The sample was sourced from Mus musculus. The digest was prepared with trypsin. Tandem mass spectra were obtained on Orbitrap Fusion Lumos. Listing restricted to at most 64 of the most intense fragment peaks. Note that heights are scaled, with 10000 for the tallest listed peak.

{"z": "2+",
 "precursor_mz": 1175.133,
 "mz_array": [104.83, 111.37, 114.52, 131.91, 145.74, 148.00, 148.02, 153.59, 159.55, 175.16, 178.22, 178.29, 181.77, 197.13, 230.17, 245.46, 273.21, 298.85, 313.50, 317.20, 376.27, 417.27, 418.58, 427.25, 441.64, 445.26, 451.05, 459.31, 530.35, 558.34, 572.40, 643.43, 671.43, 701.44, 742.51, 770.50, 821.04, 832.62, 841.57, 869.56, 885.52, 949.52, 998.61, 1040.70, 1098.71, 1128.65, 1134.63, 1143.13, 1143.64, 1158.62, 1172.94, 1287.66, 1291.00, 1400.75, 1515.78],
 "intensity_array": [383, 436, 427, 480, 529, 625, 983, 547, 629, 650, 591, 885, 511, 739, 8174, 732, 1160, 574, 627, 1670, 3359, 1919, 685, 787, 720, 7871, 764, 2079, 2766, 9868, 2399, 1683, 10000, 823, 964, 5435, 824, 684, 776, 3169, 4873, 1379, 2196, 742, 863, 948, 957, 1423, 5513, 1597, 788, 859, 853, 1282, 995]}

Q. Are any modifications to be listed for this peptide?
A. Yes, the peptide carries a TMT 6/10/11-plex tag on the N-terminus, oxidation on M16 and a TMT 6/10/11-plex tag on K17.

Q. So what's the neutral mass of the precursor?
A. First m/z − 1.00728, then × 2: 2348.251 Da.

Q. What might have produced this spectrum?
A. (tmt)-SQLIVVEEGSEPSELM(ox)K(tmt) [99%]

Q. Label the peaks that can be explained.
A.
ion	m/z
b4	671.43
b3	558.34
whole tag	230.17
b2	445.26
b5	770.50
y6-CH4SO	885.52
y1	376.27
b6	869.56
a3	530.35
y3-CH4SO	572.40
b7	998.61
y2-CH4SO	459.31
a2	417.27
a4	643.43
b1	317.20
y9-CH4SO	1158.62
precursor-CH4SO 2+	1143.13
y6	949.52
b11	1400.75
y12-CH4SO	1515.78
a5	742.51
y10-CH4SO	1287.66
y4-CH4SO	701.44
b2-H2O	427.25
a6	841.57

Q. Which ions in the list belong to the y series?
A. y1 and y6.